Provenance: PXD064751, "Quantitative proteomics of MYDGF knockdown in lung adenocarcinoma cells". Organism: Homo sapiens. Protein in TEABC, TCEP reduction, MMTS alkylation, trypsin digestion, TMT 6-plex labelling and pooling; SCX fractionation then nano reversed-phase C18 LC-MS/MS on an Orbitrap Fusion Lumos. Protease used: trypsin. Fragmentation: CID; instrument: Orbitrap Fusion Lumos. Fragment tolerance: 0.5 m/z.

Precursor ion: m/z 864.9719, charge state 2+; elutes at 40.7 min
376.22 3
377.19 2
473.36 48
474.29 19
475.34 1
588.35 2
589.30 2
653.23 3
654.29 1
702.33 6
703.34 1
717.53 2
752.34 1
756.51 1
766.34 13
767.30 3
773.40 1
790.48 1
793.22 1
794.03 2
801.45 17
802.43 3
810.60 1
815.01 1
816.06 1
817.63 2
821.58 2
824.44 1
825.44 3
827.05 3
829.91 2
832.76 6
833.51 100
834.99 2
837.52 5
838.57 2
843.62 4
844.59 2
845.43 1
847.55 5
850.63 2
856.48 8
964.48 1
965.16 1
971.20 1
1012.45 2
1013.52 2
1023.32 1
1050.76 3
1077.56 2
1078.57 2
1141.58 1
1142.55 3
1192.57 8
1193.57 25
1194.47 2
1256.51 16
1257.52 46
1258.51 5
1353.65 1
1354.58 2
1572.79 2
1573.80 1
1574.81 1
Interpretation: [+229.1629]-M[+15.9949]FEIVFEDPK[+229.1629] (confidence 0.99)
Elemental formula: C75[13C]8H127N13[15N]2O22S; Monoisotopic mass: 1727.9210 Da; Matched intensity: 28%; Bonds covered: 5 of 9; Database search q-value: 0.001; Source protein: Bifunctional glutamate/proline--tRNA ligase (EPRS1, P07814); Organism: Homo sapiens; Neutral mass: 1727.929 Da
What each peak is: {"y1": 376.22, "y2": 473.36, "y2 M+1": 474.29, "y3": 588.35, "b3": 653.23, "b3 M+1": 654.29, "b4": 766.34, "b4 M+1": 767.30, "a5": 837.52, "b7": 1141.58, "b8": 1256.51, "b9": 1353.65, "b9 M+1": 1354.58}